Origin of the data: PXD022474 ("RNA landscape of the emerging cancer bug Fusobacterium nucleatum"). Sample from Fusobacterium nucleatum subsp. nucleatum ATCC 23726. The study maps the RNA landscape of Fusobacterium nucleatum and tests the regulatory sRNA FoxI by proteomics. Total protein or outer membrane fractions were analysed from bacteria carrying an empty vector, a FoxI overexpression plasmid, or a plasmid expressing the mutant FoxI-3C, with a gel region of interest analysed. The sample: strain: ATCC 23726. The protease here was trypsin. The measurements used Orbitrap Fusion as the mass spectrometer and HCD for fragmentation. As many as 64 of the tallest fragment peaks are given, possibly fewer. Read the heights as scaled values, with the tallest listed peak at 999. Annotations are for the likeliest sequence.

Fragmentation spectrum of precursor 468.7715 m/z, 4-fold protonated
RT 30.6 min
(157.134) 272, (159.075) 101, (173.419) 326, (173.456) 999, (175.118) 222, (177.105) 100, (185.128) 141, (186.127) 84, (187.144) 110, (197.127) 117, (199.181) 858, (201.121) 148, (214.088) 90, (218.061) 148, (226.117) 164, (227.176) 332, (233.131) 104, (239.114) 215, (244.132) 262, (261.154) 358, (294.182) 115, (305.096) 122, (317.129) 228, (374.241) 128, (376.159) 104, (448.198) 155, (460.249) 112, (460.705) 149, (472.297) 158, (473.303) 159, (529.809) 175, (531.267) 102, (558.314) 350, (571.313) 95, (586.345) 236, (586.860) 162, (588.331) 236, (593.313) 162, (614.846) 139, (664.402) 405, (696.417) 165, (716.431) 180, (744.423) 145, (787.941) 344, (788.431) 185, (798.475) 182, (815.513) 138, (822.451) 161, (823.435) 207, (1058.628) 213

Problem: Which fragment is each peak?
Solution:
ion	m/z
y2 +NK	261.154
y3 +L	374.241
y4 +V	473.303
y5 +D	588.331
y6 +K	716.431
y7 +V	815.513
y8++ +K	472.297
y9 +D	1058.628
y9++	529.809
y10++ +L	586.345
y12++ +GV	664.402
y13++ +C[Carbamidomethyl]	744.423
y14++ +S	787.941
y15++ +A	823.435
b2 +IL	227.176
y2-NH3	244.132
y5-NH3	571.313
y7-NH3	798.475
a2	199.181
internal LA-CO	157.134
internal AS	159.075
internal LA	185.128
internal C[Carbamidomethyl]G	218.061
internal C[Carbamidomethyl]GV	317.129

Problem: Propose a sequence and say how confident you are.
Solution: ILASC[Carbamidomethyl]GVLDKVKDVLNK
Est. probability: 0.99